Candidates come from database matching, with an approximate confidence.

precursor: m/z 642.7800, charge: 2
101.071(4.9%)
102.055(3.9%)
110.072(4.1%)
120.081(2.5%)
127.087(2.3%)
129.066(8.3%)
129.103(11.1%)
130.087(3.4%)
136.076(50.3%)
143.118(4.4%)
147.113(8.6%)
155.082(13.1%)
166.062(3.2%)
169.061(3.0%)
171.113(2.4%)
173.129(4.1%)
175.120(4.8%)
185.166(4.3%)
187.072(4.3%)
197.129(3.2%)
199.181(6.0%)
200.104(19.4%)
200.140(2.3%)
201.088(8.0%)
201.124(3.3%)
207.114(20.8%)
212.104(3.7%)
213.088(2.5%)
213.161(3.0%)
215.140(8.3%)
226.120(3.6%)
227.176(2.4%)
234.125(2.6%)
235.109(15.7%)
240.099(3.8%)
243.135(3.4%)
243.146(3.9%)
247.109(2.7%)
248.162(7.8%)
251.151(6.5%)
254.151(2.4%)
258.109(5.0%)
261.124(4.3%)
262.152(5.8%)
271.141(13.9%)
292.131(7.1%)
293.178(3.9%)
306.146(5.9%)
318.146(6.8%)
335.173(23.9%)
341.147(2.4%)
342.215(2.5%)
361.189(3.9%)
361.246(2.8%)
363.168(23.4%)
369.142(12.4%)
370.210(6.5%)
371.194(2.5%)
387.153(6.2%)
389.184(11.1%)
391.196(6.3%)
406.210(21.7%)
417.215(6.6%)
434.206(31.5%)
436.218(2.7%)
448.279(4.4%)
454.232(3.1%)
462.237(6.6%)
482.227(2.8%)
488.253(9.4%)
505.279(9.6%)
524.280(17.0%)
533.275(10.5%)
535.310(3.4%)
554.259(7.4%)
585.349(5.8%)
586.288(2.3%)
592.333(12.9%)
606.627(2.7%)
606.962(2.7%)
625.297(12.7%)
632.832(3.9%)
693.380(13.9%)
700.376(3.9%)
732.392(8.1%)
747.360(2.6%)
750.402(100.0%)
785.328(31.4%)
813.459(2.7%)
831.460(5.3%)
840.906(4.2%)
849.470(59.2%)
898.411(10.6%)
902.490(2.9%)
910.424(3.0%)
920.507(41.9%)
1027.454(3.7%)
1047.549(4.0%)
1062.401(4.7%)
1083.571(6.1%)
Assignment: EGAEIC(cam)AYESR (firm)
Modified residues: carbamidomethylation on C6
Elemental formula: C52H81N15O21S
Precursor mass error: +0.2 ppm
Backbone bonds with an ion: 9 of 10
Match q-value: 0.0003
Precursor neutral mass: 1283.545 Da
Order not fixed by the main ion series: E1-G2
Identified fragments:
a1: 102.055
immonium Y: 136.076
b2-H2O: 169.061
y1: 175.120
b2: 187.072
b3-H2O: 240.099
b3: 258.109
y2: 262.152
b4-H2O: 369.142
b4: 387.153
y3: 391.196
b5-H2O: 482.227
y4: 554.259
y5: 625.297
y6: 785.328
y7: 898.411
y8: 1027.454

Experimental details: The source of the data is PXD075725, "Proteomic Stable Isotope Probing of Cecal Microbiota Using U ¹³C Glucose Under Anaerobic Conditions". Proteins extracted from anaerobic cultures, FASP trypsin digestion (30 kDa filters), desalted; 1 µg peptides on XSelect CSH C18 nanoLC, 90 min gradient, Orbitrap Fusion DDA, HCD MS2 at 30,000 resolution, 5 m/z isolation window. Recorded for this sample: organism: mouse cecal microbiota; treatment: 100% U-13C glucose labelling; medium: deoxygenated M9 medium with 0.3 g/L sodium thioglycolate; setting: anaerobic incubation. The digestion used trypsin. Fragmentation: HCD; instrument: Orbitrap Fusion Lumos.